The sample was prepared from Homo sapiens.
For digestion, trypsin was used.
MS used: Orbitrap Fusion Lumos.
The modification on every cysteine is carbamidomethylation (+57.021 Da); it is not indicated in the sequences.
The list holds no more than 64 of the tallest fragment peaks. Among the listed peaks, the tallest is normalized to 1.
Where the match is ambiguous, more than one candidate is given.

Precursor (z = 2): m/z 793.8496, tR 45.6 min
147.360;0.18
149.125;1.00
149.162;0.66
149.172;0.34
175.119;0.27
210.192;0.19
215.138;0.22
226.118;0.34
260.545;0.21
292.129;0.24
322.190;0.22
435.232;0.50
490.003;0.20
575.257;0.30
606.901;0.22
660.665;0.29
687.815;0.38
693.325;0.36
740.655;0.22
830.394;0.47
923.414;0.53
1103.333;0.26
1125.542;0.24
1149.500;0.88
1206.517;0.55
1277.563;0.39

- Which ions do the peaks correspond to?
  175.119,y1
435.232,y3
693.325,y5
923.414,y7
1149.500,y9
575.257,y9^2+
1206.517,y10
1277.563,y11
687.815,y12^2+
292.129,b3-18
226.118,PAG internal

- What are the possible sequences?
  [Gln->pyro-Glu]-QTPAGPETEEEPYR
Est. probability: 0.99

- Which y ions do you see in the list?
  y1, y3, y5, y7, y9, y10, y11 and y12.

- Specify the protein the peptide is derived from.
  Metaxin-1 (MTX1, Q13505), residues 403 to 416.